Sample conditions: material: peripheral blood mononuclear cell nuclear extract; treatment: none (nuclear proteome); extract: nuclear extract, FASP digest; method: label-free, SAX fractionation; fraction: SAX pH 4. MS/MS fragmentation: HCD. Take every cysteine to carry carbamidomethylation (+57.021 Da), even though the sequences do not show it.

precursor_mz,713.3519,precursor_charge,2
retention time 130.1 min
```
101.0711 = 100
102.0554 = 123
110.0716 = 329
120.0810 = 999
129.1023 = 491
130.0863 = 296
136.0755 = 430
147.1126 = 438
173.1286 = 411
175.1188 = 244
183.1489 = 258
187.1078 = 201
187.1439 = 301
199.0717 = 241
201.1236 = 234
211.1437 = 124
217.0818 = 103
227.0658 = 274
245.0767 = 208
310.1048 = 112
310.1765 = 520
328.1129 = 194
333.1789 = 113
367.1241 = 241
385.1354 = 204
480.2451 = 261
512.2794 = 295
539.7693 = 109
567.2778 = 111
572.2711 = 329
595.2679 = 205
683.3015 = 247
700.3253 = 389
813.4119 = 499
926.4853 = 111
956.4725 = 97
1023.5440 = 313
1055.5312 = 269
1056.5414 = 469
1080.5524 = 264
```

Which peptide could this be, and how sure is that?
EDTGPLLQFDYK, 0.99

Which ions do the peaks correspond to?
147.1126 (y1); 310.1765 (y2); 572.2711 (y4); 700.3253 (y5); 813.4119 (y6); 926.4853 (y7); 1023.5440 (y8); 512.2794 (y8++); 1080.5524 (y9); 245.0767 (b2); 129.1023 (y1-H2O); 130.0863 (y1-NH3); 683.3015 (y5-NH3); 227.0658 (b2-H2O); 328.1129 (b3-H2O); 385.1354 (b4-H2O); 595.2679 (b6-H2O); 102.0554 (a1); 217.0818 (a2); 183.1489 (internal PL-CO); 211.1437 (internal PL); 101.0711 (Imm-Q); 120.0810 (Imm-F); 136.0755 (Imm-Y)